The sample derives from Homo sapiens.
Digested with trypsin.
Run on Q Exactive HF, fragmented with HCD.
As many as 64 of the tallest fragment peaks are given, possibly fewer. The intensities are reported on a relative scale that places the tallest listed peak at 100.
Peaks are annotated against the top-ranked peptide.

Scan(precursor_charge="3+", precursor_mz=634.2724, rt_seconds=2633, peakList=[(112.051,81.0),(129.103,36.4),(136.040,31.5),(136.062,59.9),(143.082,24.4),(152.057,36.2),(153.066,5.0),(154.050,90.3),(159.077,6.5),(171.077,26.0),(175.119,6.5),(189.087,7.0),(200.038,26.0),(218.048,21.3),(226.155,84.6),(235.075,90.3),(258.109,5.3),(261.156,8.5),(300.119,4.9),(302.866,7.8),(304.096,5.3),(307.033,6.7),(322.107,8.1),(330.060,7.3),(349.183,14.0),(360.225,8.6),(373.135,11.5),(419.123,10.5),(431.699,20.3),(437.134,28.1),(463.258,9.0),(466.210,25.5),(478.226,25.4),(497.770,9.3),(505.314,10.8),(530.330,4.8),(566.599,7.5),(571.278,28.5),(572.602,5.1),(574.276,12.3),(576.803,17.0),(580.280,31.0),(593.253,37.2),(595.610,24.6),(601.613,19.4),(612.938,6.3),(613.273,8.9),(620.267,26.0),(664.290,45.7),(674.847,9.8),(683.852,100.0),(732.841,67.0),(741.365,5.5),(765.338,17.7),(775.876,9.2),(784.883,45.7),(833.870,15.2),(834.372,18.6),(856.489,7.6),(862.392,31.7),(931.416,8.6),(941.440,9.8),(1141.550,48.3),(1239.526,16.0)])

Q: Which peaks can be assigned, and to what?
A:
| m/z | ion |
|---|---|
| 171.077 | b2-CH4SO |
| 175.119 | y1 |
| 226.155 | int(PK) |
| 235.075 | b2 |
| 258.109 | b3-CH4SO |
| 300.119 | int(SDP) |
| 304.096 | b3-H2O |
| 322.107 | b3 |
| 349.183 | y3 |
| 373.135 | b4-CH4SO |
| 419.123 | b4-H2O |
| 431.699 | y8²⁺ |
| 437.134 | b4 |
| 466.210 | y9-H3PO4²⁺ |
| 478.226 | y4 |
| 571.278 | y11-H3PO4²⁺ |
| 593.253 | y5 |
| 601.613 | precursor-H3PO4³⁺ |
| 612.938 | precursor-CH4SO³⁺ |
| 613.273 | precursor-CH4SO³⁺ 13C |
| 620.267 | y11²⁺ |
| 664.290 | y6 |
| 683.852 | y13-H3PO4²⁺ |
| 732.841 | y13²⁺ |
| 741.365 | y14-H3PO4²⁺ |
| 765.338 | y7 |
| 784.883 | y15-H3PO4²⁺ |
| 833.870 | y15²⁺ |
| 834.372 | y15²⁺ 13C |
| 862.392 | y8 |
| 931.416 | y9-H3PO4 |
| 941.440 | b9-H3PO4 |
| 1141.550 | y11-H3PO4 |
| 1239.526 | y11 |

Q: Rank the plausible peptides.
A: SM(+15.99)SDPKPLS(+79.97)PTADESSR, 99%

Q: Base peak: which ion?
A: The m/z 683.852 peak is y13-H3PO4²⁺, meaning the last 13 residues (PKPLSPTADESSR), charge 2+ after loss of phosphoric acid.

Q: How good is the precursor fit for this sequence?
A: With a calculated m/z of 634.2713, the error comes to +1.7 ppm.

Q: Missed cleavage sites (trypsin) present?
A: The peptide contains none.